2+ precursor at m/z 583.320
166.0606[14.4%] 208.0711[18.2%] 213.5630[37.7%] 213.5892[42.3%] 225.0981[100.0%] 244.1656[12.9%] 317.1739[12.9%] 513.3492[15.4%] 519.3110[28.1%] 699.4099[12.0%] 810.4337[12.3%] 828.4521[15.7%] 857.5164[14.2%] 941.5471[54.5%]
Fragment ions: 225.0981 [b2]; 941.5471 [y8]; 828.4521 [y7]; 513.3492 [y4]; 244.1656 [y2]; 810.4337 [y7-H2O]; 699.4099 [y6]
Hits:
  SHLEGELRPK	99%
Mods: none; Molecular formula: C50H84N16O16; Theoretical neutral mass: 1164.6251 Da; Backbone bonds with an ion: 5 of 9; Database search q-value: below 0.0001; Protein match: Nuclear receptor corepressor 2 (NCOR2, Q9Y618); Protein's organism: Homo sapiens; Observed mass: 1164.625 Da; Residues the ladder does not order: S1-H2, G5-E6, L7-R8, P9-K10

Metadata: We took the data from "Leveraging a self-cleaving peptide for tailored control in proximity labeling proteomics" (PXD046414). Species sampled: Homo sapiens. Sample details: material: cells; extract: streptavidin pull-down of biotinylated proteins. Proteolysis: trypsin. MS used: Q Exactive HF. Fragments with a clear isotope pattern were recalculated as singly charged ions.